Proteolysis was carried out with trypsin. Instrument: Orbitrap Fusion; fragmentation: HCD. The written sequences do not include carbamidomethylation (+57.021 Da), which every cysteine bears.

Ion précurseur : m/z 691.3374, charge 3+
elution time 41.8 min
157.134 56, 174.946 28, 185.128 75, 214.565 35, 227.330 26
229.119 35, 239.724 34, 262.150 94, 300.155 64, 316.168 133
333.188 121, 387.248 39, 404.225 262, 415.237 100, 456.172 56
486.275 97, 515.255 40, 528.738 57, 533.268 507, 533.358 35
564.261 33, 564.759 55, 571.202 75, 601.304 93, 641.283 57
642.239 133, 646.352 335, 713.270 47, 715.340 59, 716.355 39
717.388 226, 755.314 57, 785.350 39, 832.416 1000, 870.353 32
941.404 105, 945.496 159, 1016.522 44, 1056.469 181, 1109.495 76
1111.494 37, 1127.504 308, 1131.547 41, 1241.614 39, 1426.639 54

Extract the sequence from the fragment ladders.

Converting the precursor at m/z 691.3374 (3+) to neutral mass gives 2070.990 Da.

Take water plus a proton (19.018) as the start and read the y series from the C-terminus:
y2 262.150: +243.132 = possibly D + K, or R + S (order not shown)
y3 333.188: +71.038 = A
y4 404.225: +71.037 = A
y5 533.268: +129.043 = E
y6 646.352: +113.084 = L/I
y7 717.388: +71.036 = A
y8 832.416: +115.028 = D
y9 945.496: +113.080 = L/I
y10 1016.522: +71.026 = A
y11 1131.547: +115.025 = D
Step from the final y ion to the whole peptide (MH+): 940.45 = a stretch that the mass alone does not identify

b series, read from the N-terminus, starting from a proton (1.007):
b2 185.128: +184.121 = possibly A + L/I (order not shown)
b3 316.168: +131.040 = M
b4 415.237: +99.069 = V
b5 486.275: +71.038 = A
b6 601.304: +115.029 = D
b ion 715.340: +114.036 = tentatively N, or G + G
b ion 1056.469: +341.129 = a stretch that the mass alone does not identify
b ion 1127.504: +71.035 = A
b ion 1426.639: +299.135 = a stretch that the mass alone does not identify

Between the cleavages of b 715.340 and y 1131.547, by the precursor mass: 226.12 = a stretch that the mass alone does not identify

These singly charged ions give only part of the sequence: [184.121 Da]MVAD[114.036 Da][226.12 Da]DALDALEAA[243.132 Da]. Leu and Ile weigh the same, so both are written L.

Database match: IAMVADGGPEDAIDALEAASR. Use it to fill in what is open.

IA accounts for the 184.121 gap (calc. 184.121).
GG accounts for the 114.036 gap (calc. 114.043).
PE accounts for the 226.12 gap (calc. 226.095).
SR accounts for the 243.132 gap (calc. 243.133).
Total: 2070.989 Da calculated, 2070.990 Da from the precursor.

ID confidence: 99%
Peak assignments: 262.150 y2 | 333.188 y3 | 404.225 y4 | 533.268 y5 | 646.352 y6 | 717.388 y7 | 832.416 y8 | 945.496 y9 | 1016.522 y10 | 1131.547 y11 | 185.128 b2 | 316.168 b3 | 415.237 b4 | 486.275 b5 | 601.304 b6 | 715.340 b8 | 1056.469 b11 | 1127.504 b12 | 1426.639 b15 | 515.255 y5-18 | 785.350 y16-17(2+) | 1109.495 b12-18 | 157.134 a2 | 229.119 int ID | 300.155 int DAI